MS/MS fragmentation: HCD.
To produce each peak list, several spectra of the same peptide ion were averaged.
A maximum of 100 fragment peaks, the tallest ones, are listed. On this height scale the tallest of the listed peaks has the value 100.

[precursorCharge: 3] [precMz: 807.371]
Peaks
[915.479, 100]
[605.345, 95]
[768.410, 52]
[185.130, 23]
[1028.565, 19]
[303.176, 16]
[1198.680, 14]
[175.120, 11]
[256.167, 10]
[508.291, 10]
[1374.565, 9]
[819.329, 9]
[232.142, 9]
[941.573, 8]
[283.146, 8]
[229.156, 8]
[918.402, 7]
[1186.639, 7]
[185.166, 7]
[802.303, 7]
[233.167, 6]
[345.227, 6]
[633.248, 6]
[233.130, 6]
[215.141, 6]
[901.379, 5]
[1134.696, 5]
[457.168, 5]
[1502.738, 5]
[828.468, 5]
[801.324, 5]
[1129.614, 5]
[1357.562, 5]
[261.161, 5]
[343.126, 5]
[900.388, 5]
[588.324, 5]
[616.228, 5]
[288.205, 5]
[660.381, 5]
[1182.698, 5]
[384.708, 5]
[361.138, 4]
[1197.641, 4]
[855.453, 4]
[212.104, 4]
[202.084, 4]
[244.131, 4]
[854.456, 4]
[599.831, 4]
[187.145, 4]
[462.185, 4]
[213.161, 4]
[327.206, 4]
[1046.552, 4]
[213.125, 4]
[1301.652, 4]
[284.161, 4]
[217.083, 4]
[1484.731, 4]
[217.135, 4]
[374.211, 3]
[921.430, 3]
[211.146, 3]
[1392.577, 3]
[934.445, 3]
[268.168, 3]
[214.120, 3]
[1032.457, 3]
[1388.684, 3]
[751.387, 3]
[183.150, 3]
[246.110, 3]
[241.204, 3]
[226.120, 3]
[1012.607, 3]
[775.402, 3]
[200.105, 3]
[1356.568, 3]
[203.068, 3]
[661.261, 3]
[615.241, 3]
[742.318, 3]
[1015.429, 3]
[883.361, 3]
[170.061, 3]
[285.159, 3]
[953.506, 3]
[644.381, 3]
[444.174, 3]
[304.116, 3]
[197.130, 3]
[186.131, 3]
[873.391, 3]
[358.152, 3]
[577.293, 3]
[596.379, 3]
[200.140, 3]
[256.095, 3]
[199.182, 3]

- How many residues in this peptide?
  The peptide is 22 residues long.

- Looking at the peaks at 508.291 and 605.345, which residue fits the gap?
  The two peaks differ by 97.054; this matches proline (P), residue mass 97.053.

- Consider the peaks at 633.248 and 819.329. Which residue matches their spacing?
  gap=186.081; residue=tryptophan (W); residue mass=186.079

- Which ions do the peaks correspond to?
  175.120 = y1+ | 185.130 = int. AI | 186.131 = int. AI 13C | 203.068 = int. SD | 214.120 = int. VN | 217.083 = int. DT | 232.142 = y2+ | 233.167 = int. IF-CO | 246.110 = b3+ | 261.161 = int. IF | 285.159 = int. VNA | 303.176 = y5++ | 304.116 = int. SDT | 343.126 = b4-H2O+ | 345.227 = y3+ | 358.152 = int. GNW | 361.138 = b4+ | 374.211 = int. PYI | 384.708 = y6++ | 444.174 = b5-H2O+ | 462.185 = b5+ | 508.291 = y4+ | 588.324 = y5-NH3+ | 605.345 = y5+ | 615.241 = b7-H2O+ | 616.228 = b7-NH3+ | 633.248 = b7+ | 751.387 = y6-NH3+ | 768.410 = y6+ | 801.324 = b8-H2O+ | 802.303 = b8-NH3+ | 819.329 = b8+ | 900.388 = b9-H2O+ | 901.379 = b9-NH3+ | 915.479 = y7+ | 918.402 = b9+ | 1028.565 = y8+ | 1388.684 = y12+

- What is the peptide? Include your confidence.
  SASDTGNWVNAD[Methylthio]GAIFYPYIGR - 99%